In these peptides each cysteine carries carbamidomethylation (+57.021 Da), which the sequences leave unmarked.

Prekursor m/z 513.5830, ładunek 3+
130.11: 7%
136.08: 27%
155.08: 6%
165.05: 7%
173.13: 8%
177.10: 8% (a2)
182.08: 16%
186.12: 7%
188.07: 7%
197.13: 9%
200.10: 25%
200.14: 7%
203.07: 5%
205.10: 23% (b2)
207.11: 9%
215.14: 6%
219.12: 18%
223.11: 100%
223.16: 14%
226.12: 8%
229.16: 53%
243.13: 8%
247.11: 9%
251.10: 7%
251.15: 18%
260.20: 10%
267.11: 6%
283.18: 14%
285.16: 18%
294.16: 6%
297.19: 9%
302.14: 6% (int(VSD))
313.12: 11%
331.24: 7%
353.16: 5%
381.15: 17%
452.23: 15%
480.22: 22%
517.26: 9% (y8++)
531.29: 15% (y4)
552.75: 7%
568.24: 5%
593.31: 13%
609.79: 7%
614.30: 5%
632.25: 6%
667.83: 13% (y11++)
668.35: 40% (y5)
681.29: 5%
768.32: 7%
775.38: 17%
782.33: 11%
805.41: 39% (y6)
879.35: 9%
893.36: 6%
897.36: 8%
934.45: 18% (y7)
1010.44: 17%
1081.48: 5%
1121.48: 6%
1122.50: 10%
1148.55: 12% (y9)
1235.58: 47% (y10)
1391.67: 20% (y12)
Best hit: FGVSDVEHHERNL (high)
Modified residues: none | Calculated monoisotopic mass: 1537.7274 Da | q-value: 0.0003 | Source protein: NADH dehydrogenase [ubiquinone] 1 beta subcomplex subunit 5, mitochondrial (ndub-5, H2KYV1) | Residues: 110-122 | Protein's organism: Caenorhabditis elegans | Precursor neutral mass: 1537.727 Da

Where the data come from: The sample was sourced from Caenorhabditis elegans. The study asks whether the disordered C-terminal domain of the synaptonemal complex protein SYP-4 carries phosphorylation sites that regulate meiotic crossovers in C. elegans. HA-tagged SYP-4 was immunoprecipitated from meiotic nuclei of synchronised young adults (three biological replicates; two trypsin-digested, one chymotrypsin-digested) and analysed for phosphosites. There are no treatment or genotype comparisons. Experimental condition: strain: syp-4::ha(ie29); gfp::cosa-1(meIs8); genotype: HA-tagged SYP-4, GFP-tagged COSA-1; material: meiotic nuclei from germline; time: young adult (48 hours after L1); medium: peptone-enriched nematode growth medium with E. coli OP50; treatment: bait: anti-HA antibody (SYP-4::HA); extract: anti-HA immunoprecipitation, in-gel digestion. Proteolytic enzyme: chymotrypsin.